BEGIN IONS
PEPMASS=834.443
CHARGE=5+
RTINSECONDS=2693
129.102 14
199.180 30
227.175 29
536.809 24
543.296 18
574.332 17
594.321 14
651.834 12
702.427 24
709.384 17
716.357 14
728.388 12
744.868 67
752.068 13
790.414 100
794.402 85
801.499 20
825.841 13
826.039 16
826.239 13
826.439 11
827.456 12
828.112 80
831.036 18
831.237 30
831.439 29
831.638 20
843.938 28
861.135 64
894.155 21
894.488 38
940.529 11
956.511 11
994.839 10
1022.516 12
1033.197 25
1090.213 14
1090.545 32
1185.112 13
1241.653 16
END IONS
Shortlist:
* TVNFVRRPDELRDELTALGADLVVGEDDGDVVKNTLAR - very likely, 90%
Calculated monoisotopic mass: 4167.1560 Da
Explained intensity: 80%
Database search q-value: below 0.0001
Order not fixed by the main ion series: T1-D9, E10-L18, G29-D30, N34-R38
Peak labels:
574.332,y5
702.427,y6
801.499,y7
536.809,y10²⁺
594.321,y11²⁺
651.834,y12²⁺
716.357,y13²⁺
744.868,y14²⁺
794.402,y15²⁺
843.938,y16²⁺
543.296,b9²⁺
709.384,b18³⁺
728.388,b19³⁺
752.068,b20³⁺
1185.112,b21²⁺
790.414,b21³⁺
1241.653,b22²⁺
828.112,b22³⁺
861.135,b23³⁺
894.155,b24³⁺
1090.213,b30³⁺
831.036,precursor-NH3⁵⁺
831.237,precursor-NH3⁵⁺ 13C
831.439,precursor-NH3⁵⁺ 13C2
831.638,precursor-NH3⁵⁺ 13C3
894.488,b24³⁺ 13C
1090.545,b30³⁺ 13C

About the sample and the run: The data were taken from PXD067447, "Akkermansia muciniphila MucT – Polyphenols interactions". Sample source (organism): Akkermansia muciniphila ATCC BAA-835. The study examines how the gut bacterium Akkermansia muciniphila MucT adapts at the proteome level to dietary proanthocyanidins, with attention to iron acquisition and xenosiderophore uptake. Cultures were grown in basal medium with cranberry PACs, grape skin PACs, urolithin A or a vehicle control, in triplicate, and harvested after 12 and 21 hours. Sample conditions: strain: MucT (ATCC BAA-835); material: cells; medium: basal medium; treatment: vehicle control; time: 12 h. Proteolytic enzyme: trypsin. Fragmentation was carried out by HCD, with Orbitrap Exploris 480 as the instrument.